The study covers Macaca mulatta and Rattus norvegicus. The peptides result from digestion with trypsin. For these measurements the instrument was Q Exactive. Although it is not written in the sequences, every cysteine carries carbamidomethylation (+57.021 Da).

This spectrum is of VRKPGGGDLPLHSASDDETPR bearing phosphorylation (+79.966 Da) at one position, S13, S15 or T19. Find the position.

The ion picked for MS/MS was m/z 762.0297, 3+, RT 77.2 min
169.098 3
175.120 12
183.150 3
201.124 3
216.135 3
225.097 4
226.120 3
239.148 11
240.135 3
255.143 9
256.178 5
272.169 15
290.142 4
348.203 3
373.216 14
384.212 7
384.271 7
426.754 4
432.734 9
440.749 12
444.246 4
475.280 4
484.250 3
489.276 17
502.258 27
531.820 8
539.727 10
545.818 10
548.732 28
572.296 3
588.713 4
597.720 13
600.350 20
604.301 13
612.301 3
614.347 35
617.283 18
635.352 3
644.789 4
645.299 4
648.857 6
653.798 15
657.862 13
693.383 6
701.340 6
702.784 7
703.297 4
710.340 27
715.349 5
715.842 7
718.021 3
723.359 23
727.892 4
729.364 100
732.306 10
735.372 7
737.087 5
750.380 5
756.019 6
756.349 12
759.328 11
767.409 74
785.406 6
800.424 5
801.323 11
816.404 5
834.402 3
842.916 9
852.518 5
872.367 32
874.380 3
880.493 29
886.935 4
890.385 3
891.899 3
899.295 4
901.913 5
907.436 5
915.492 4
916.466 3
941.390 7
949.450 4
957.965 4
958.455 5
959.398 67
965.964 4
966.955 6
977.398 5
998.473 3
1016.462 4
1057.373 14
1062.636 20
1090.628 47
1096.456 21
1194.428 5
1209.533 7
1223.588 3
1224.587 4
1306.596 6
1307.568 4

The modification is located at S15, i.e. VRKPGGGDLPLHSAS[Phospho]DDETPR. Ion evidence (b13++ at 657.862 and b14++ at 693.383) fits S15, not S13. S15 fits y3 at 373.216, y4 at 502.258 and y5 at 617.283; the alternative, T19, fails to.

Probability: 99%
Peak identities: 175.120: y1, 225.097: HS internal, 239.148: b2-NH3, 255.143: y2-NH3, 256.178: b2, 272.169: y2, 348.203: PLH internal, 373.216: y3, 384.212: b8++, 384.271: b3, 440.749: b9++, 484.250: y4-H2O, 489.276: b10++, 502.258: y4, 545.818: b11++, 548.732: y10-H3PO4++, 588.713: y10-H2O++, 597.720: y10++, 614.347: b12++, 617.283: y5, 635.352: b7-NH3, 648.857: b13-H2O++, 653.798: y12-H3PO4++, 657.862: b13++, 693.383: b14++, 702.784: y12++, 710.340: y13-H3PO4++, 727.892: b15-H3PO4++, 729.364: p-H3PO4+++, 732.306: y6, 750.380: b8-NH3, 756.019: p-H2O+++, 756.349: p-NH3+++, 759.328: y13++, 767.409: b8, 785.406: b16-H3PO4++, 801.323: y7-H3PO4, 842.916: b17-H3PO4++, 872.367: y8-H3PO4, 880.493: b9, 891.899: b17++, 901.913: y18-H3PO4++, 907.436: b18-H3PO4++, 957.965: b19-H3PO4++, 959.398: y9-H3PO4, 965.964: y19-H3PO4++, 1057.373: y9, 1062.636: a11, 1090.628: b11, 1096.456: y10-H3PO4, 1194.428: y10, 1209.533: y11-H3PO4, 1306.596: y12-H3PO4